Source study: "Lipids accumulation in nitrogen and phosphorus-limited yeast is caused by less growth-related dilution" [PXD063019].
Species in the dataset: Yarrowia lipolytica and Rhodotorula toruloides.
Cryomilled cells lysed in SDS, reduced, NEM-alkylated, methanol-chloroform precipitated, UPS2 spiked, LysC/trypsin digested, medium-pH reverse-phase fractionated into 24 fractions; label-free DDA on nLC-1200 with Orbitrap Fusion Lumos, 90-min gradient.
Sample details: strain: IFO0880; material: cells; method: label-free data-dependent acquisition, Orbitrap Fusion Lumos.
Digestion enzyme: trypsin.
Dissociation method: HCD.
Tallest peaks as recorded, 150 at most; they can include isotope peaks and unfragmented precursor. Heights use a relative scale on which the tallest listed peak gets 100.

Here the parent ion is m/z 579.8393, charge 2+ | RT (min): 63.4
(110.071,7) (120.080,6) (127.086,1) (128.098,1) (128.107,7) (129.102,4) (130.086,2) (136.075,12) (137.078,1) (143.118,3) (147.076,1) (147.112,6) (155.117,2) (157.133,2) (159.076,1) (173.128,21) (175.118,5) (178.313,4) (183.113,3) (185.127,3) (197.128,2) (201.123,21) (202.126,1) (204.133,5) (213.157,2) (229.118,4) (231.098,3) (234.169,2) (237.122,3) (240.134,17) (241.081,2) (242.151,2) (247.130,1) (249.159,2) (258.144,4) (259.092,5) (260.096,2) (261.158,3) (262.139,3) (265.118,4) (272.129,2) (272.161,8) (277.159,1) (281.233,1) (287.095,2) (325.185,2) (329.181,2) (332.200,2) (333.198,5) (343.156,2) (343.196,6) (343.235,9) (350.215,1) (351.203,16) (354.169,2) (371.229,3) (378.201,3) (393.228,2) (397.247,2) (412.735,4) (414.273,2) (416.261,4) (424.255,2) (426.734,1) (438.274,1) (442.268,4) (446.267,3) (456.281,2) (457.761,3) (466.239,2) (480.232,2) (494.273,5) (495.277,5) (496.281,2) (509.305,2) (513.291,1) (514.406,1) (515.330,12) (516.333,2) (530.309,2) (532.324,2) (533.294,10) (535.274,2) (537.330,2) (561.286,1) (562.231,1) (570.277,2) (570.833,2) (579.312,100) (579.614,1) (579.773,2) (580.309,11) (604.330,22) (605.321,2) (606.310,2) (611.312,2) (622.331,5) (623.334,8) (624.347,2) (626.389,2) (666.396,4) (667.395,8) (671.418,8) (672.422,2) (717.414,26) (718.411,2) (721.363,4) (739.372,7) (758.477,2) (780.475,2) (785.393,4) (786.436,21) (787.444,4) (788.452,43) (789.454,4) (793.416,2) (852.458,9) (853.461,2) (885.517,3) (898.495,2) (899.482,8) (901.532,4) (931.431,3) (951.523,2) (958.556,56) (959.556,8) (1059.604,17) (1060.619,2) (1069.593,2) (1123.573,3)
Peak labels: 147.112 y1 +K, 262.139 y2 +D, 446.267 y4 +LA, 533.294 y5 +S, 604.330 y6 +A, 717.414 y7 +L, 788.452 y8 +A, 901.532 y9 +L, 958.556 y10 +G, 1059.604 y11 +T, 530.309 y11^2+, 201.123 b2 +VT, 258.144 b3 +G, 371.229 b4 +L, 442.268 b5 +A, 626.389 b7 +LA, 129.102 y1-18, 130.086 y1-17, 183.113 b2-18, 240.134 b3-18, 424.255 b5-18, 173.128 a2, 343.235 a4, 414.273 a5, 570.833 p-18^2+, 157.133 internal LA-28, 159.076 internal TG, 185.127 internal LA, 242.151 internal GLA, 272.161 internal TGL, 343.196 internal TGLA, 202.126 b2 iso1, 718.411 y7 iso1, 789.454 y8 iso1, 959.556 y10 iso1
Best candidate: VTGLALASLADK
Probability correct: 99%
Modified residues: none
Molecular formula: C51H91N13O17
Calculated monoisotopic mass: 1157.6656 Da
Share of listed intensity explained: 43%
Bonds covered: 10 of 11
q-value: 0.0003
Precursor neutral mass: 1157.664 Da
Stretches of unproven order: L9-A10